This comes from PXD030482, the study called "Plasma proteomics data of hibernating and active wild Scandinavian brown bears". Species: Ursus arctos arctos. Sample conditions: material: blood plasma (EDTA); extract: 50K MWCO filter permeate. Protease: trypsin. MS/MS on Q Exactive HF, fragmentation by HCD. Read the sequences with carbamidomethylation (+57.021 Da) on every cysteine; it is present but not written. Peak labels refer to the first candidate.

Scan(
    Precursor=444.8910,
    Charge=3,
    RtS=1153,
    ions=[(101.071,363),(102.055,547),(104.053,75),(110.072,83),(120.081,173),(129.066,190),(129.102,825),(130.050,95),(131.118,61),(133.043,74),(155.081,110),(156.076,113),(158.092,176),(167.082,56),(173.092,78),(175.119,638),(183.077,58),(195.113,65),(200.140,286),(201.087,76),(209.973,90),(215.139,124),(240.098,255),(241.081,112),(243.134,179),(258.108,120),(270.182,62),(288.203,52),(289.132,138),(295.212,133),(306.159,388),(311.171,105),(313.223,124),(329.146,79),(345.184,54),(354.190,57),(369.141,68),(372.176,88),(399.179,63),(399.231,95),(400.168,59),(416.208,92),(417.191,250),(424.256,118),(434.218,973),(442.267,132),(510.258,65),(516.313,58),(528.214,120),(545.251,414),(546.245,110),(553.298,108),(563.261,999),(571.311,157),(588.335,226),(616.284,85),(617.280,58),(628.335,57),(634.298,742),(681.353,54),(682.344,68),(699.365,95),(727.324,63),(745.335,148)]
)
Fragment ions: 101.071 [imm Q], 102.055 [imm E], 104.053 [imm M], 158.092 [y1-NH3], 173.092 [int(AE-CO)], 175.119 [y1], 183.077 [int(AE-H2O)], 200.140 [b2], 201.087 [int(AE)], 215.139 [int(LE-CO)], 240.098 [int(EQ-H2O)], 243.134 [int(LE)], 258.108 [int(EQ)], 289.132 [y2-NH3], 295.212 [b3-H2O], 306.159 [y2], 313.223 [b3], 329.146 [int(EQA)], 372.176 [int(LEE)], 416.208 [y3-H2O], 417.191 [y3-NH3], 424.256 [b4-H2O], 434.218 [y3], 442.267 [b4], 545.251 [y4-H2O], 553.298 [b5-H2O], 563.261 [y4], 571.311 [b5], 616.284 [y5-H2O], 634.298 [y5], 681.353 [b6-H2O], 682.344 [b6-NH3], 699.365 [b6], 745.335 [y6-NH3]
What it could be:
- AKLEEQAEQMR [99%]
Chemical formula: C54H93N17O20S | Monoisotopic mass: 1331.6503 Da | Error: +0.6 ppm | Intensity explained: 71% | Bond coverage: 9 of 10 | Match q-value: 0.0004 | Neutral mass: 1331.651 Da